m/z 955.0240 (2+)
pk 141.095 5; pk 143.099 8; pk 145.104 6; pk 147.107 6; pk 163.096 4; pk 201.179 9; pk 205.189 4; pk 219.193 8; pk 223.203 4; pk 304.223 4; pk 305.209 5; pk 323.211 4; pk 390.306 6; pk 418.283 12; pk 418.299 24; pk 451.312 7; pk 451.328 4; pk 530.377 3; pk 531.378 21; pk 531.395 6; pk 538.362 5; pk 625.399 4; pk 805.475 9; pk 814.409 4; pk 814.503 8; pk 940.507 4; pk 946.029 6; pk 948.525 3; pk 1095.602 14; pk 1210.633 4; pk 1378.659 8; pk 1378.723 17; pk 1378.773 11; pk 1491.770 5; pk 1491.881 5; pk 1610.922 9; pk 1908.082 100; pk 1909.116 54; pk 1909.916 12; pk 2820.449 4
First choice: [+304.2054]-LLPADAGNDLSSK[+304.2054]
Match confidence: 90%
Not ruled out: none found
Theoretical neutral mass: 1908.0778 Da
Precursor error: -23.2 ppm
Matched intensity: 22%
Observed mass: 1908.033 Da
Matched peaks: 451.33 y1, 1095.60 y8, 1210.63 y9, 1378.72 y11, 418.30 b1, 531.38 b2, 814.50 b5, 390.31 a1

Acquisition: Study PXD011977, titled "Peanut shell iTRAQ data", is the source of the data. Organism: Arachis hypogaea. Sample details: run type: fraction series; material: shell; extract: high-pH reversed-phase peptide fraction; itraq channels: mixed treatment conditions. The peptides come from proteins digested with trypsin. For these measurements the instrument was TripleTOF 5600.